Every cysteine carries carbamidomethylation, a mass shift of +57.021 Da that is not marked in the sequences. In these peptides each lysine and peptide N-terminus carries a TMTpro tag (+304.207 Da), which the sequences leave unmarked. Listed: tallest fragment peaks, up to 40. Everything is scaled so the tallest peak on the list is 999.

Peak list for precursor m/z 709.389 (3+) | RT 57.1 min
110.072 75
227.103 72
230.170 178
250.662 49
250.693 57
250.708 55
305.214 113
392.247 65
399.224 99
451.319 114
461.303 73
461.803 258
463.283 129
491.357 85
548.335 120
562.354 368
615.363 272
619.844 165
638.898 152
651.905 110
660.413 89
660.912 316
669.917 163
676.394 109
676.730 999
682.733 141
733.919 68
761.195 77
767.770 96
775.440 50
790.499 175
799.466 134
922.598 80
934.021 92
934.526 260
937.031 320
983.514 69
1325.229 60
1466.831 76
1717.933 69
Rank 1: SAVPAS[Phospho]PARDPELK (90%)
Theoretical neutral mass: 2125.1430 Da
Matched intensity: 45%
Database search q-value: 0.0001
Protein's organism: Mus musculus
Explained peaks:
110.072 75 unassigned
227.103 72 internal-PE
230.170 178 unassigned
250.662 49 unassigned
250.693 57 unassigned
250.708 55 unassigned
305.214 113 intact tag
392.247 65 b1
399.224 99 unassigned
451.319 114 y1
461.303 73 unassigned
461.803 258 unassigned
463.283 129 b2
491.357 85 unassigned
548.335 120 unassigned
562.354 368 b3
615.363 272 y8 2+
619.844 165 b10-H3PO4 2+
638.898 152 unassigned
651.905 110 unassigned
660.413 89 unassigned
660.912 316 unassigned
669.917 163 unassigned
676.394 109 unassigned
676.730 999 precursor-H3PO4 3+
682.733 141 unassigned
733.919 68 y11-H3PO4 2+
761.195 77 unassigned
767.770 96 unassigned
775.440 50 unassigned
790.499 175 y4
799.466 134 b6-H3PO4
922.598 80 unassigned
934.021 92 unassigned
934.526 260 unassigned
937.031 320 unassigned
983.514 69 unassigned
1325.229 60 unassigned
1466.831 76 y11-H3PO4
1717.933 69 unassigned

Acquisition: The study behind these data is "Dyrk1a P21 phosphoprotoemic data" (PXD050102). The sample analysed here came from Mus musculus. Conditions of this sample: material: whole brain; time: postnatal day 21; extract: phosphopeptide immunoaffinity enrichment. Proteins were proteolysed with trypsin. Mass spectrometer Orbitrap Fusion, fragmentation HCD.